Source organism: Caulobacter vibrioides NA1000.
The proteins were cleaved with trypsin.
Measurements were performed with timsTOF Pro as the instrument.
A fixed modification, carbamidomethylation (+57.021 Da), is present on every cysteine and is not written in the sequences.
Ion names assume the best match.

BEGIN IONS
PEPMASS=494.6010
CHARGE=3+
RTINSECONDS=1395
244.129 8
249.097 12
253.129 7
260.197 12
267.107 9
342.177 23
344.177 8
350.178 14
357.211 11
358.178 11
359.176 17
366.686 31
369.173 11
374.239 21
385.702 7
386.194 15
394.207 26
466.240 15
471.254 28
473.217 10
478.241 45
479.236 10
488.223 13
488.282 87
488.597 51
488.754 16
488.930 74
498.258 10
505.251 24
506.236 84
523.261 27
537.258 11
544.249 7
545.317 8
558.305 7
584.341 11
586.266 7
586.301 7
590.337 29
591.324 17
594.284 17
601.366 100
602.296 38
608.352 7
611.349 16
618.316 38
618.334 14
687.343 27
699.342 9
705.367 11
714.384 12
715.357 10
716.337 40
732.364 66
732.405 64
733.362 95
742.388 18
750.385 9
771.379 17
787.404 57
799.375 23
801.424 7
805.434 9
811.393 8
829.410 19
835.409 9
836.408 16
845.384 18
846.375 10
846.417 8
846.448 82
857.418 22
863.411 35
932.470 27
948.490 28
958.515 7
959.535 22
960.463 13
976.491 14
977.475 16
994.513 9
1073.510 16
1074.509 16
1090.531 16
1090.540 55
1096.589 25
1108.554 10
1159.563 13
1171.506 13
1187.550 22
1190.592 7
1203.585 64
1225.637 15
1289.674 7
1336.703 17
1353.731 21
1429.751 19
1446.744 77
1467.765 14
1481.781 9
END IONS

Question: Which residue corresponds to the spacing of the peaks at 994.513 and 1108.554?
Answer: Gap: 114.041 | Match: asparagine (N) | Residue mass: 114.043

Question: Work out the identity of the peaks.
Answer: y(2) +LK 260.197, y(3) +N 374.239, y(4) +N 488.282, y(5) +L 601.366, y(6) +M 732.405, y(7) +N 846.448, y(8) +L 959.535, y(9) +H 1096.589, y(10) +E 1225.637, y(11) +K 1353.731, b(4) 523.261, b(6) +LN 750.385, b(8) +ML 994.513, b(9) +N 1108.554, y(3)-NH3 357.211, y(4)-NH3 471.254, y(5)-NH3 584.341, y(11)-NH3 1336.703, b(3)-NH3 369.173, b(4)-H2O 505.251, b(4)-NH3 506.236, b(4)-H2O²⁺ 253.129, b(5)-H2O 618.334, b(6)-NH3 733.362, b(7)-H2O 863.411, b(8)-H2O²⁺ 488.754, b(9)-H2O 1090.540, precursor-H2O³⁺ 488.597, precursor-NH3³⁺ 488.930, precursor 1481.781, int(EH-H2O) 249.097, int(EH) 267.107, int(LNN) 342.177, int(LNM) 359.176, int(NMLN) 473.217

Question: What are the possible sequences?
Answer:
#1 QKEHLNMLNNLK (prob. 99%)

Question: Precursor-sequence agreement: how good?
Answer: Theory gives m/z 494.6013; the error is then -0.6 ppm.

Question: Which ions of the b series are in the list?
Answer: b4, b6, b8 and b9.

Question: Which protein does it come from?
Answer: Sec translocon accessory complex subunit YajC (CCNA_02071, A0A0H3CB17), residues 35 to 46.